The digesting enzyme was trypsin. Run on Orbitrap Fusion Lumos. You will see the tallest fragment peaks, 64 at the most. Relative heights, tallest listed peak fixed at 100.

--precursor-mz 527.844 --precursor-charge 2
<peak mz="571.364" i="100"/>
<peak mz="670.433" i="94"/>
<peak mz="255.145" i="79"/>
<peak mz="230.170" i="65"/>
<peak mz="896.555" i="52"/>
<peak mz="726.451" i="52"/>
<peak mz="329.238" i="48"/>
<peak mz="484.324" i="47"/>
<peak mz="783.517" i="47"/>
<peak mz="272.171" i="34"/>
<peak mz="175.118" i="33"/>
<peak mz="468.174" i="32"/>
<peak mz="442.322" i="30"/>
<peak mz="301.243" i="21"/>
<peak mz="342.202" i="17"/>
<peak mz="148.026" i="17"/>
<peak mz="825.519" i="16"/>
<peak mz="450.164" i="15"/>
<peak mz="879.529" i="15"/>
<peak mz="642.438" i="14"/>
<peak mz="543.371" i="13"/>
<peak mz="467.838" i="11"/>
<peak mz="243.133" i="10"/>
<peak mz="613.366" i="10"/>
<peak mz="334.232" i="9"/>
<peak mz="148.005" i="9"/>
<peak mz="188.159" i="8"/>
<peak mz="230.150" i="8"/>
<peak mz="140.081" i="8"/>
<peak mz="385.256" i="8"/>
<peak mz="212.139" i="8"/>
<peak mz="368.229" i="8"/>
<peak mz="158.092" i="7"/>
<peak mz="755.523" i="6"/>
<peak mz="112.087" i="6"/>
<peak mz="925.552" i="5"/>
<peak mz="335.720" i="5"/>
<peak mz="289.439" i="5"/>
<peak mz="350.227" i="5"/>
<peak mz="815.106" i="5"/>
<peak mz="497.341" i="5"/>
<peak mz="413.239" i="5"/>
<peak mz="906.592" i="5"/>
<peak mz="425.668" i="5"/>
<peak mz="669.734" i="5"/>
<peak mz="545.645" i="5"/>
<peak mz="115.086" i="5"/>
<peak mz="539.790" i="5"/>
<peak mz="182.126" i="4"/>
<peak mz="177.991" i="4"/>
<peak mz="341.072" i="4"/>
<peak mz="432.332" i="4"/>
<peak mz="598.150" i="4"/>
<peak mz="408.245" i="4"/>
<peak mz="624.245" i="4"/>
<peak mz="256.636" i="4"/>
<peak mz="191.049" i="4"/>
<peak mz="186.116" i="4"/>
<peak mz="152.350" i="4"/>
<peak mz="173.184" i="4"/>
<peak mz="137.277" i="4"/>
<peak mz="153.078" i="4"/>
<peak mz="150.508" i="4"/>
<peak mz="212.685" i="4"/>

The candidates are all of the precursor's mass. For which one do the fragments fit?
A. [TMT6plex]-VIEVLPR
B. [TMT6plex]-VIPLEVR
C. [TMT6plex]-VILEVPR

[TMT6plex]-VIEVLPR, choice A.

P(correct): 99%
Annotation: [(175.118, "y1 +R"), (272.171, "y2 +P"), (385.256, "y3 +L"), (484.324, "y4 +V"), (613.366, "y5 +E"), (726.451, "y6 +I"), (329.238, "b1 +[TMT6plex]-V"), (442.322, "b2 +I"), (571.364, "b3 +E"), (670.433, "b4 +V"), (783.517, "b5 +L"), (158.092, "y1-NH3"), (255.145, "y2-NH3"), (368.229, "y3-NH3"), (301.243, "a1"), (543.371, "a3"), (642.438, "a4"), (755.523, "a5"), (243.133, "internal-IE"), (342.202, "internal-IEV"), (112.087, "imm R-NH3"), (230.170, "tag ion")]